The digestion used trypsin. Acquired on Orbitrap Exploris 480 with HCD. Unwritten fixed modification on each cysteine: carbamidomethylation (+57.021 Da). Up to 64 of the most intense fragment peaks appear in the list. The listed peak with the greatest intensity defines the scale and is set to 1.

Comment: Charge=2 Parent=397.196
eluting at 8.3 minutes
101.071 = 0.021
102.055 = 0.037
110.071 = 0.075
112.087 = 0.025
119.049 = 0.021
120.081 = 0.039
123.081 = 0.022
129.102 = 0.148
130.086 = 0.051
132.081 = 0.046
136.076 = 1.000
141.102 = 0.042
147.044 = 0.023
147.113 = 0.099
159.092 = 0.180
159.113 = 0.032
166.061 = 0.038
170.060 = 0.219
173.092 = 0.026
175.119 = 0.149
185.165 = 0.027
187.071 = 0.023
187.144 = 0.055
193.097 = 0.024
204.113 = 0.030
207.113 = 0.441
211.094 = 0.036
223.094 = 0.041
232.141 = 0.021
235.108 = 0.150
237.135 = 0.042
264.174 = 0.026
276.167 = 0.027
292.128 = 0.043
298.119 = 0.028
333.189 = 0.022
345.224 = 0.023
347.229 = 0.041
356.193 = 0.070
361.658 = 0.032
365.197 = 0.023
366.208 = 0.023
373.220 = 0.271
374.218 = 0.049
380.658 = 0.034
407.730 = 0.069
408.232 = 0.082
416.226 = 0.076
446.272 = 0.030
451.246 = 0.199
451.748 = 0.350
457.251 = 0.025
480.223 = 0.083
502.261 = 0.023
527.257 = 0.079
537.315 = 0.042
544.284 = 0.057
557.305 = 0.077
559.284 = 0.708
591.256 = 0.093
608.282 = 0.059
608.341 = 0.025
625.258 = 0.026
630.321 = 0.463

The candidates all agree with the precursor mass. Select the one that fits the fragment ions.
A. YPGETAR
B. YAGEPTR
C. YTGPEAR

Choice B (YAGEPTR).

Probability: 99%
Ions assigned: y(1) = 175.119, y(2) = 276.167, y(3) = 373.220, y(4) = 502.261, y(5) = 559.284, y(6) = 630.321, b(2) = 235.108, b(3) = 292.128, y(3)-NH3 = 356.193, a(2) = 207.113, int(GE) = 187.071, Imm-E = 102.055, Imm-R-NH3 = 112.087, Imm-Y = 136.076